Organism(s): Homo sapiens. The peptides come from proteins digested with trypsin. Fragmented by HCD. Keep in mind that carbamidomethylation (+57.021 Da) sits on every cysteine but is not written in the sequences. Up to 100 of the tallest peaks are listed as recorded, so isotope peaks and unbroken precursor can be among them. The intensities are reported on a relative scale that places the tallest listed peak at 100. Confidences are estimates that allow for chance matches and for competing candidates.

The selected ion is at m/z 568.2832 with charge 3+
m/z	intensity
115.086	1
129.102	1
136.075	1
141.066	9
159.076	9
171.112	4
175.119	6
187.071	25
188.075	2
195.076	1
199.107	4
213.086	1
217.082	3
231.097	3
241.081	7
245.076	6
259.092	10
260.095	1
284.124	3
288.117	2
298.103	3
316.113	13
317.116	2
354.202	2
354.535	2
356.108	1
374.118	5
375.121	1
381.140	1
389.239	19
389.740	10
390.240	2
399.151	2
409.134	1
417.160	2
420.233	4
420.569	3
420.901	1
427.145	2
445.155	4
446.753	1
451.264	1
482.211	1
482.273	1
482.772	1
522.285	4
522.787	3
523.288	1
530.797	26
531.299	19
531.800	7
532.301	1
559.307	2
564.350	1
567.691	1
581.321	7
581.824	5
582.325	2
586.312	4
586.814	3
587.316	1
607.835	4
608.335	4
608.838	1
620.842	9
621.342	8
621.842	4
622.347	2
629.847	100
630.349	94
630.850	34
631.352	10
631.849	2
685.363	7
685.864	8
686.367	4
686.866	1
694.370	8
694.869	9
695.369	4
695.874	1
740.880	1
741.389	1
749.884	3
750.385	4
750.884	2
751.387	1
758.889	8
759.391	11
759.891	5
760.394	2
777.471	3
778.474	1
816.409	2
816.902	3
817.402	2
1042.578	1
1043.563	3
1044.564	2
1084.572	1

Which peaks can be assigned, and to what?
y1 +R at 175.119, y3 +IY at 451.264, y4 +I at 564.350, y6 +GR at 777.471, y6++ at 389.239, y7++ +D at 446.753, y8++ +A at 482.273, y9++ +P at 530.797, y10++ +T at 581.321, y11++ +P at 629.847, y12++ +E at 694.370, y13++ +E at 758.889, y14++ +D at 816.409, b2 +AD at 187.071, b3 +E at 316.113, b4 +E at 445.155, y9-H2O at 1042.578, y9-NH3 at 1043.563, y9-NH3++ at 522.285, y11-H2O++ at 620.842, y12-H2O++ at 685.363, y13-H2O++ at 749.884, b3-H2O at 298.103, b4-H2O at 427.145, a2 at 159.076, a3 at 288.117, a4 at 417.160, int. PT-CO at 171.112, int. PT at 199.107, int. DE-CO at 217.082, int. EE-CO at 231.097, int. EE-H2O at 241.081, int. DE at 245.076, int. EE at 259.092, int. PAD at 284.124, int. DEE-H2O at 356.108, int. DEE at 374.118, int. IIY at 390.240, immonium Y at 136.075, b2 isotope at 188.075, int. EE isotope at 260.095, b3 isotope at 317.116, int. DEE isotope at 375.121, y6++ isotope at 389.740, y8++ isotope at 482.772, y9-NH3++ isotope at 522.787, y9-NH3++ 2nd isotope at 523.288, y9++ isotope at 531.299, y9++ 2nd isotope at 531.800, y9++ 3rd isotope at 532.301, y10++ isotope at 581.824, y10++ 2nd isotope at 582.325, y11-H2O++ isotope at 621.342, y11-H2O++ 2nd isotope at 621.842, y11-H2O++ 3rd isotope at 622.347, y11++ isotope at 630.349, y11++ 2nd isotope at 630.850, y11++ 3rd isotope at 631.352, y12-H2O++ isotope at 685.864, y12-H2O++ 2nd isotope at 686.367, y12-H2O++ 3rd isotope at 686.866, y12++ isotope at 694.869, y12++ 2nd isotope at 695.369, y12++ 3rd isotope at 695.874, y13-H2O++ isotope at 750.385, y13-H2O++ 2nd isotope at 750.884, y13-H2O++ 3rd isotope at 751.387, y13++ isotope at 759.391, y13++ 2nd isotope at 759.891, y13++ 3rd isotope at 760.394, y6 isotope at 778.474, y9-NH3 isotope at 1044.564

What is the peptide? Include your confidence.
ADEEPTPADGRIIYR (confidence 99%)

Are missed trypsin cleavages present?
The number of missed sites is 1: after R11.

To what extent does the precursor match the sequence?
The theoretical value, m/z 568.2847, yields a relative error of -2.6 ppm.